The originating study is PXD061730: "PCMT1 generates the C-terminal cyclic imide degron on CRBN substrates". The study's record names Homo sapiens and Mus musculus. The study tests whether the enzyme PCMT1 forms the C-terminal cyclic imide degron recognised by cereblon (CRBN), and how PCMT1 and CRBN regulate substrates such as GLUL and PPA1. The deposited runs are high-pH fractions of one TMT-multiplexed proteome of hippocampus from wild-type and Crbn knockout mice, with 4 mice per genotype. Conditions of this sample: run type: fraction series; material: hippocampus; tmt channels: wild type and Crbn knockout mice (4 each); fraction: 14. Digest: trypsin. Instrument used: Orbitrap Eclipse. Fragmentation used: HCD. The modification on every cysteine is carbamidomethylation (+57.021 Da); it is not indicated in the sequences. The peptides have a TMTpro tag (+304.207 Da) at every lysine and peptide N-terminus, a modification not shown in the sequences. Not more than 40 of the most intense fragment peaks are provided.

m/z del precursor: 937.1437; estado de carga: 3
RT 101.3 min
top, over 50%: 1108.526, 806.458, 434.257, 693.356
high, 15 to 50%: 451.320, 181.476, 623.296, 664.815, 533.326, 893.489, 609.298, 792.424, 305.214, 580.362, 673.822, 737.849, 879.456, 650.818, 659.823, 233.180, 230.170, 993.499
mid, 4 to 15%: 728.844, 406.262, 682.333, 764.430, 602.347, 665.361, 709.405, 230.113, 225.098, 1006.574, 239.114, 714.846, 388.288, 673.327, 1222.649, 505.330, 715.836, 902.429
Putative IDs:
  EVCVSGGDHTQLTDLSPEEK	0.99
Mods: only the fixed ones | Chemical formula: C106[13C]14H195N27[15N]4O43S | Calculated mass: 2808.4097 Da | Mass error: -0.1 ppm | Protein match: A-kinase anchor protein 12 (Akap12, Q9WTQ5) | Location: 452-471 | Neutral mass: 2808.409 Da
What each peak is:
* 451.320 = y1
* 580.362 = y2
* 709.405 = y3
* 806.458 = y4
* 893.489 = y5
* 1006.574 = y6
* 1222.649 = y8
* 434.257 = b1
* 533.326 = b2
* 693.356 = b3
* 792.424 = b4
* 879.456 = b5
* 993.499 = b7
* 1108.526 = b8
* 623.296 = b9++
* 673.822 = b10++
* 737.849 = b11++
* 902.429 = b14++
* 664.815 = b10-H2O++
* 728.844 = b11-H2O++
* 406.262 = a1
* 505.330 = a2
* 665.361 = a3
* 764.430 = a4
* 230.113 = internal TQ
* 239.114 = internal HT
* 305.214 = whole tag